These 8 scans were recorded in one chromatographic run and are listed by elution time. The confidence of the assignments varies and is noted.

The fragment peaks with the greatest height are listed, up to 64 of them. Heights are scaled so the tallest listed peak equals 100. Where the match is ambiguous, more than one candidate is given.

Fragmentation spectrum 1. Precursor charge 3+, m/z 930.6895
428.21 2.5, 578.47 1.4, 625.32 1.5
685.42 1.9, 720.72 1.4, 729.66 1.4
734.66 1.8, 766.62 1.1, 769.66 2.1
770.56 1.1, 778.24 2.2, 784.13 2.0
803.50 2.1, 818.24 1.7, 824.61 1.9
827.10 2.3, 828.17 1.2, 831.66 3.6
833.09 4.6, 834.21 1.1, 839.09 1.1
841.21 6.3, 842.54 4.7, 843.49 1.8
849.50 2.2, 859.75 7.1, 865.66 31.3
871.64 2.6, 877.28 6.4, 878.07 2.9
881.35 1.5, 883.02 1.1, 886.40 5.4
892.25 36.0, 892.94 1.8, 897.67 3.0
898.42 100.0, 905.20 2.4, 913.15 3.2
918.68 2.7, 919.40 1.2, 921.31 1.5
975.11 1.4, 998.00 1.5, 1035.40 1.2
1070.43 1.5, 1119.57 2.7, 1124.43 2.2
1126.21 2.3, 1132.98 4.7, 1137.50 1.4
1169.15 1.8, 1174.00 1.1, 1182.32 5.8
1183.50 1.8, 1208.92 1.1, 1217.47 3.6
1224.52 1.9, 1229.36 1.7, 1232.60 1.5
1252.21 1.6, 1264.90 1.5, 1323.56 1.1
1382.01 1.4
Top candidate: LS(+79.97)KSGS(+79.97)EDEMKDADESPGS(+79.97)GDAPLK [outside chance] or LS(+79.97)KSGS(+79.97)EDEMKDADES(+79.97)PGSGDAPLK [outside chance] or LSKS(+79.97)GS(+79.97)EDEMKDADESPGS(+79.97)GDAPLK [outside chance] or LSKS(+79.97)GS(+79.97)EDEMKDADES(+79.97)PGSGDAPLK [outside chance]
Precursor neutral mass: 2789.047 Da
Identified fragments, taking the likeliest candidate: 898.42: parent-H3PO4(3+); 892.25: b(15)(2+); 886.40: b(16)-H3PO4(2+); 1132.98: b(21)-H3PO4(2+); 428.21: y(4); 1124.43: b(20)(2+); 778.24: b(14)-H3PO4(2+); 769.66: b(13)(2+); 784.13: y(15)(2+)

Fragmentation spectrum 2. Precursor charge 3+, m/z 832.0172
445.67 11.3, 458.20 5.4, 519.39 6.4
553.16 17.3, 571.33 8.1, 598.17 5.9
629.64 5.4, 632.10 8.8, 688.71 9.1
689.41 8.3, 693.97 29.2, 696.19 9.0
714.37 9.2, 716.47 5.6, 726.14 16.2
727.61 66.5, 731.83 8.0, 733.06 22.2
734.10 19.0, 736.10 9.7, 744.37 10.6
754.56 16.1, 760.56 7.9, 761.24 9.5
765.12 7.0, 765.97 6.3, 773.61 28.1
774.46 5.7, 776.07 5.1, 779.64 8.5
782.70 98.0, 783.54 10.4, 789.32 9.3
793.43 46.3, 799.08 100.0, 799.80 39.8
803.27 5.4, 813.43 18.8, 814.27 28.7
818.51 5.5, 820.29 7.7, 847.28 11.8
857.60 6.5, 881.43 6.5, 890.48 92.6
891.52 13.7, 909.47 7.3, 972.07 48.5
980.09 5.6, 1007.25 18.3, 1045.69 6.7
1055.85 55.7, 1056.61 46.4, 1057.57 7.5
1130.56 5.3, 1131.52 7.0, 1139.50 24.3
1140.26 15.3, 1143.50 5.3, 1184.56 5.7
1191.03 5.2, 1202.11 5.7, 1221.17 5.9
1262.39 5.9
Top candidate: TNS(+79.97)PAYSDISDAGEDGEGKVDSAK selected as M+1 [probable] or T(+79.97)NSPAYSDISDAGEDGEGKVDSAK selected as M+1 [outside chance]
Modifications: phosphorylation on S3 | Chemical formula: C98H154N27O47P | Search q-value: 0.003 | Precursor neutral mass: 2493.030 Da (M+1 peak) | Order not fixed by the main ion series: T1-N2, A12-D15, G16-K19, V20-K24
Identified fragments, taking the likeliest candidate: 799.08: parent-H3PO4(3+); 890.48: y(9); 727.61: y(22)-H3PO4(3+); 1055.85: y(21)(2+); 972.07: y(19)(2+); 793.43: b(15)-H2O(2+); 1139.50: y(22)(2+); 733.06: y(15)(2+); 1007.25: y(20)(2+); 891.52: y(9) 13C; 847.28: y(17)(2+); 445.67: y(9)(2+); 789.32: y(16)(2+); 714.37: b(6); 696.19: b(6)-H2O or b(14)-H3PO4(2+); 632.10: y(13)(2+); 689.41: y(14)(2+); 881.43: y(18)-H2O(2+); 519.39: y(5); 1262.39: y(13); 818.51: b(8)-H3PO4

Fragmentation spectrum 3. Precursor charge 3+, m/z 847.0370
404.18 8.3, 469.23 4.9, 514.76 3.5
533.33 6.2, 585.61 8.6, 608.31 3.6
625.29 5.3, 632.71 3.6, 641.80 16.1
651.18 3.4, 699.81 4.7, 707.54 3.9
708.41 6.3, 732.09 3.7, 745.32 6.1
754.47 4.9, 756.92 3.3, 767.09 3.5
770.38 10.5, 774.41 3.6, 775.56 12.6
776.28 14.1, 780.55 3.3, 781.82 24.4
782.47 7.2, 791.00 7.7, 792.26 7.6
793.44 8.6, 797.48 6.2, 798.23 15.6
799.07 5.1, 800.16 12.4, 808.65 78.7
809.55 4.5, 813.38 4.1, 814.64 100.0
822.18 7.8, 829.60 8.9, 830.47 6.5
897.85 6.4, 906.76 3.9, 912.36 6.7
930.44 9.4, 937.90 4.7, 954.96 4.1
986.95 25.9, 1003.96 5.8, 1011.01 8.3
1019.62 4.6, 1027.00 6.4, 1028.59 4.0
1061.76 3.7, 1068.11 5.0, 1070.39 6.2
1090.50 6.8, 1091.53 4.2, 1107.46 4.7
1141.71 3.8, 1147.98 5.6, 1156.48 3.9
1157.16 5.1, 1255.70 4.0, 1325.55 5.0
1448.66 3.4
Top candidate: VKATS(+79.97)PKS(+79.97)PSAALNDS(+79.97)LVEC(+57.02)PK [favoured] or VKATS(+79.97)PKSPS(+79.97)AALNDS(+79.97)LVEC(+57.02)PK [outside chance]
From protein: Centrosomal protein of 55 kDa (Cep55, Q8BT07) | Precursor neutral mass: 2538.089 Da
Identified fragments, taking the likeliest candidate: 814.64: parent-H3PO4(3+); 986.95: y(17)(2+); 781.82: y(14)-H2O(2+); 798.23: b(21)(3+); 404.18: y(3); 791.00: y(14)(2+); 792.26: b(7); 912.36: y(7); 897.85: b(16)(2+); 1070.39: y(18)(2+); 533.33: y(4); 745.32: y(6); 1003.96: b(18)(2+); 1325.55: y(11); 469.23: b(5)-H3PO4; 937.90: y(17)-H3PO4(2+); 1107.46: y(20)-H3PO4(2+); 699.81: b(13)(2+); 1019.62: b(19)-H3PO4(2+); 774.41: b(7)-H2O; 756.92: b(14)(2+)

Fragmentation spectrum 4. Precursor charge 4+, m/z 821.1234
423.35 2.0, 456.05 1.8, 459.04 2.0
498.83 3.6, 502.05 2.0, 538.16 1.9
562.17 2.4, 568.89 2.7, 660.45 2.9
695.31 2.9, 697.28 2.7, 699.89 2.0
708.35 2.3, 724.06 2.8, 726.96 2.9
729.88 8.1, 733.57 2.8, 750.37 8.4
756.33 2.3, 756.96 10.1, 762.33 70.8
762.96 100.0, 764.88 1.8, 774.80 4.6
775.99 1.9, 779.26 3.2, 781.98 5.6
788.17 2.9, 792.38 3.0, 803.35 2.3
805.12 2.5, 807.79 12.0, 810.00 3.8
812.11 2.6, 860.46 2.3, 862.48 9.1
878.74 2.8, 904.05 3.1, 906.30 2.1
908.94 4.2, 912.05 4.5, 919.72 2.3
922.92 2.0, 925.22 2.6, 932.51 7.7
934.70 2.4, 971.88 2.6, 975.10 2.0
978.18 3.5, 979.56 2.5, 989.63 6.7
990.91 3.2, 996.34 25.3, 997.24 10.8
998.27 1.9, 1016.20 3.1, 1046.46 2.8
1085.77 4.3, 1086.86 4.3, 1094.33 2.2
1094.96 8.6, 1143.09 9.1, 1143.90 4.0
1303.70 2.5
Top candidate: APISLSQDPSPPLN(+0.98)GSTT(+79.97)SC(+57.02)GPDRRT(+79.97)PSPK [uncertain] or APISLSQDPSPPLNGSTTS(+79.97)C(+57.02)GPDRRTPS(+79.97)PK selected as M+1 [outside chance] or APISLSQDPSPPLNGSTTSC(+57.02)GPDRRT(+79.97)PS(+79.97)PK selected as M+1 [outside chance] or APISLSQDPSPPLNGSTT(+79.97)SC(+57.02)GPDRRTPS(+79.97)PK selected as M+1 [outside chance]
Precursor neutral mass: 3280.464 Da
Identified fragments, taking the likeliest candidate: 762.96: y(20)(3+); 996.34: b(10); 997.24: b(10) 13C; 862.48: y(23)(3+); 1094.96: y(19)(2+); 932.51: y(16)(2+); 781.98: b(16)(2+); 904.05: y(15)(2+); 697.28: b(7); 1303.70: b(13); 979.56: b(10)-NH3

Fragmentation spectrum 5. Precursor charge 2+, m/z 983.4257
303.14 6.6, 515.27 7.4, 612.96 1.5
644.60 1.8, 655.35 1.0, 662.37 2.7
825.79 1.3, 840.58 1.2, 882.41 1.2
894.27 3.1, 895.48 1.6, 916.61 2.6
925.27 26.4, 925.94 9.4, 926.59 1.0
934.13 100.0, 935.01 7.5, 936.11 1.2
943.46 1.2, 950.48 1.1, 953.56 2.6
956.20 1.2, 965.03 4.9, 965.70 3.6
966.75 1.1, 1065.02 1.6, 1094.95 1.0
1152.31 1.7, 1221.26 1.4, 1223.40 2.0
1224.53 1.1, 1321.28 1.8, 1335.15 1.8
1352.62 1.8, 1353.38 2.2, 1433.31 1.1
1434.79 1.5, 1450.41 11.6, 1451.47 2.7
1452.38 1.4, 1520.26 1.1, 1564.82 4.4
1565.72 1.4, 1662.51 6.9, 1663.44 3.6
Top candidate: NSLMSLS(+79.97)EEHLEPDQR selected as M+1 [uncertain] or NSLMS(+79.97)LSEEHLEPDQR selected as M+1 [outside chance]
Precursor neutral mass: 1964.837 Da (M+1 peak)
Identified fragments, taking the likeliest candidate: 934.13: parent-H3PO4(2+); 925.27: b(8)-NH3; 1450.41: b(12); 925.94: y(15)(2+); 1662.51: b(14); 303.14: y(2); 1564.82: b(14)-H3PO4; 1663.44: b(14) 13C; 894.27: y(7); 1451.47: b(12) 13C; 1223.40: b(11)-H3PO4; 1565.72: b(14)-H3PO4 13C; 1224.53: b(11)-H3PO4 13C

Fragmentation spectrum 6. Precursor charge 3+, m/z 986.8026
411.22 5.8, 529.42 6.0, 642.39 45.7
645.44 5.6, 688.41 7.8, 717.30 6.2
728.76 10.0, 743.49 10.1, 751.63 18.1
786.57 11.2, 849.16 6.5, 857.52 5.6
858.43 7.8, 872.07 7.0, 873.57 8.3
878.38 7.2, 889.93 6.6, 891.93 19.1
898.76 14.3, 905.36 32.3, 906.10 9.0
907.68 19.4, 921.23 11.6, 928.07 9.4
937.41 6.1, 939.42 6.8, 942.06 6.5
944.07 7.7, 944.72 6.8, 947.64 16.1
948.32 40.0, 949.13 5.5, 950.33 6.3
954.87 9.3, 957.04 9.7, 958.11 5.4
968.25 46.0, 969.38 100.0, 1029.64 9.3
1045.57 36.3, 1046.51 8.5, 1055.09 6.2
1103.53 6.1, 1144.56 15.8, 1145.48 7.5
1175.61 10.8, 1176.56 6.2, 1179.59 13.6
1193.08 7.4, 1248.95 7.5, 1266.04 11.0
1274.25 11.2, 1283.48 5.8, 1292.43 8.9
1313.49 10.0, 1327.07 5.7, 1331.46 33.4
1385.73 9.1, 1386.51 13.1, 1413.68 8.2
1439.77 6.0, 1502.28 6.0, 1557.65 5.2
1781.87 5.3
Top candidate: AMHAPSTSS(+79.97)PQPLAGGNEVGPSTQLSSLR selected as M+1 [uncertain] or AMHAPS(+79.97)TSSPQPLAGGNEVGPSTQLSSLR selected as M+1 [outside chance] or AMHAPSTS(+79.97)SPQPLAGGNEVGPSTQLSSLR selected as M+1 [outside chance] or AMHAPST(+79.97)SSPQPLAGGNEVGPSTQLSSLR selected as M+1 [outside chance]
From protein: Protein FAM221A (Fam221a, Q8C790) | Precursor neutral mass: 2957.386 Da (M+1 peak)
Identified fragments, taking the likeliest candidate: 1045.57: y(10); 907.68: b(18)(2+); 891.93: y(18)(2+); 751.63: y(15)(2+); 1144.56: y(11); 1274.25: y(25)(2+); 1175.61: b(11); 728.76: b(14)(2+); 957.04: b(19)(2+); 1385.73: b(13); 1292.43: b(26)(2+); 1046.51: y(10) 13C; 873.57: y(8)-H2O; 858.43: b(18)-H3PO4(2+); 1145.48: y(11) 13C; 1248.95: b(25)(2+); 950.33: b(9); 411.22: b(4)

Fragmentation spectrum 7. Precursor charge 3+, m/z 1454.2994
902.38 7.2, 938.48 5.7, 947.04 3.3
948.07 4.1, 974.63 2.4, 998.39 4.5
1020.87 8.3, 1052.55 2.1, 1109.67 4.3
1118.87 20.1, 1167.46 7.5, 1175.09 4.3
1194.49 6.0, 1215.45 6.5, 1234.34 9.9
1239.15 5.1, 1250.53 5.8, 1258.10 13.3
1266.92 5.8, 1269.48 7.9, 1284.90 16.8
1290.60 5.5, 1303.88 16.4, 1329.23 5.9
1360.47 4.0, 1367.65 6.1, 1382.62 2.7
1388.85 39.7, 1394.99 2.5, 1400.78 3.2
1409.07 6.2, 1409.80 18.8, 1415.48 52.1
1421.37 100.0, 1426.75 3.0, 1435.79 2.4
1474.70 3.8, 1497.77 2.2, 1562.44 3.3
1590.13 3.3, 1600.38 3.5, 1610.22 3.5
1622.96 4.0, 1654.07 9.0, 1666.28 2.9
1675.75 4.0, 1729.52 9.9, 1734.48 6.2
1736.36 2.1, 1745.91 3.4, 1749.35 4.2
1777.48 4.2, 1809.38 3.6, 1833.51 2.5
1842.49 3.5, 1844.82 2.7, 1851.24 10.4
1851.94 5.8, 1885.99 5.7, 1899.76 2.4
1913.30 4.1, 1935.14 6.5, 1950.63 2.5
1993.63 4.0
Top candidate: SNSSDAPGEES(+79.97)S(+79.97)SETEKEIPVEQKEGAFSNFPISEETVK selected as M+1 [outside chance] or SNSSDAPGEES(+79.97)SS(+79.97)ETEKEIPVEQKEGAFSNFPISEETVK selected as M+1 [outside chance] or SNSSDAPGEES(+79.97)SSET(+79.97)EKEIPVEQKEGAFSNFPISEETVK selected as M+1 [outside chance] or SNSSDAPGEESS(+79.97)S(+79.97)ETEKEIPVEQKEGAFSNFPISEETVK selected as M+1 [outside chance]
Precursor neutral mass: 4359.876 Da (M+1 peak)
Identified fragments, taking the likeliest candidate: 1421.37: parent-H3PO4(3+); 1118.87: y(20)(2+); 1409.80: y(25)-H2O(2+) or b(25)-NH3(2+); 1284.90: y(34)-H2O(3+) or y(34)-NH3(3+); 1303.88: y(23)(2+); 1258.10: y(34)-H3PO4(3+); 1851.24: y(32)(2+); 1729.52: b(32)-H3PO4(2+) or b(31)(2+); 1020.87: y(18)(2+); 902.38: y(8); 1250.53: y(11); 1175.09: y(21)(2+); 1993.63: b(18)-H2O; 1610.22: y(28)(2+); 1899.76: y(33)(2+)

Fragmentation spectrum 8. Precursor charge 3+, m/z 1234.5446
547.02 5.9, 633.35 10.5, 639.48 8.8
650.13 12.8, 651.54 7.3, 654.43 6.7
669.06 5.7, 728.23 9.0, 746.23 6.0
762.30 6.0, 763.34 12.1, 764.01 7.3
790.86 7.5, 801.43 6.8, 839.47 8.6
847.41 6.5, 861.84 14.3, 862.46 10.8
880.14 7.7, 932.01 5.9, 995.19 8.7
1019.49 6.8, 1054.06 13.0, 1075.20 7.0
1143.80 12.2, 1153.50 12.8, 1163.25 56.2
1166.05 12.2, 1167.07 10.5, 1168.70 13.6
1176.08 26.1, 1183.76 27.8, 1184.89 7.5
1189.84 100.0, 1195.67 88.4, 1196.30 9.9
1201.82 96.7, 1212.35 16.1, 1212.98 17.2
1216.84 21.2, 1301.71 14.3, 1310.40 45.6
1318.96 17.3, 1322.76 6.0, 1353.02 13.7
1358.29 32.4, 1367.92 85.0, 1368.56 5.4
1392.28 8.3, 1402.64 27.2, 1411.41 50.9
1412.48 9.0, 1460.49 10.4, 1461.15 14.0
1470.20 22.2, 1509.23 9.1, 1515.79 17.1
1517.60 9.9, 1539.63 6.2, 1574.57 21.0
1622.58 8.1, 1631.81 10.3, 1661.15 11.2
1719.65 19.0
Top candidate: ENPVLDIVSNPEQSAVEQGDSNS(+79.97)S(+79.97)FNEHLKEK selected as M+1 [outside chance] or ENPVLDIVSNPEQS(+79.97)AVEQGDS(+79.97)NSSFNEHLKEK selected as M+1 [outside chance] or ENPVLDIVSNPEQSAVEQGDS(+79.97)NSS(+79.97)FNEHLKEK selected as M+1 [outside chance] or ENPVLDIVSNPEQSAVEQGDS(+79.97)NS(+79.97)SFNEHLKEK selected as M+1 [outside chance]
Precursor neutral mass: 3700.612 Da (M+1 peak)
Identified fragments, taking the likeliest candidate: 1201.82: parent-H3PO4(3+); 1367.92: y(23)(2+); 1411.41: y(24)(2+); 1310.40: y(22)(2+); 1574.57: y(27)(2+); 1212.98: y(21)-H3PO4(2+); 1301.71: y(22)-H2O(2+); 763.34: b(7)-H2O; 862.46: b(8)-H2O; 1460.49: y(25)(2+); 1517.60: y(26)(2+); 995.19: b(19)-H2O(2+); 654.43: y(5)

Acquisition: Origin (species): Mus musculus. Recorded for this sample: run type: fraction series; material: testis; extract: phosphopeptides, SCX-IMAC enrichment; fraction: 7. Proteolytic enzyme: trypsin. The peptide ions were fragmented by CID; the mass spectrometer was LTQ Orbitrap. Fragment tolerance: 0.5 m/z.